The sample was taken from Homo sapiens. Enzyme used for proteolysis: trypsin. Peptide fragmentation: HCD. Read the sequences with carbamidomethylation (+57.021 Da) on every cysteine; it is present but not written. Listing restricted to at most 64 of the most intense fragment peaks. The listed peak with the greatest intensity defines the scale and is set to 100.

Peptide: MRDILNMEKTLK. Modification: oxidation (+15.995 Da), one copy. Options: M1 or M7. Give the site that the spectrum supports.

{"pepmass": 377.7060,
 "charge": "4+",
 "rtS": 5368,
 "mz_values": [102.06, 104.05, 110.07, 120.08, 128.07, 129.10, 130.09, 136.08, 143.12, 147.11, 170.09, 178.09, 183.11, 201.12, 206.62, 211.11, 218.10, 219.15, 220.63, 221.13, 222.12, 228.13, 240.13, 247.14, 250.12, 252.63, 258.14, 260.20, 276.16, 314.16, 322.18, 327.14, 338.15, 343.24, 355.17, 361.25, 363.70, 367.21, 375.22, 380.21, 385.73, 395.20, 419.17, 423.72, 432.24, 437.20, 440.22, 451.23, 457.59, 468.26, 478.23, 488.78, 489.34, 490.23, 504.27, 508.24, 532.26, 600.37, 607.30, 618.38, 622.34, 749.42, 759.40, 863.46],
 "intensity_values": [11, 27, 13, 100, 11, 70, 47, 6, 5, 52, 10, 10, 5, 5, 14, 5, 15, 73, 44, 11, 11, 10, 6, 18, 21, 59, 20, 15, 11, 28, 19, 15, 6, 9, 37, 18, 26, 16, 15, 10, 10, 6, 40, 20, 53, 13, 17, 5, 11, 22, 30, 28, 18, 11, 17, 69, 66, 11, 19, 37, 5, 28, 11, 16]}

The modified residue is M1: M(ox)RDILNMEKTLK. The modification must be on M1, not on M7, to fit b3 at 419.17, y7^2+ at 432.24 and b4 at 532.26.

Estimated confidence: almost certain, 99%
Assignments: y1-H2O (129.10); b4 (532.26); y7^2+ (432.24); y1 (147.11); y1-NH3 (130.09); b3 (419.17); b3-CH4SO (355.17); y5 (618.38); y8^2+ (488.78); y6 (749.42); M immonium (104.05); b4-CH4SO (468.26); y7-NH3^2+ (423.72); y3 (361.25); y4 (489.34); y7 (863.46); y2 (260.20); y6^2+ (375.22); b7-NH3^2+ (437.20); y5-H2O (600.37); internal MEKT (490.23); E immonium (102.06); y3-H2O (343.24)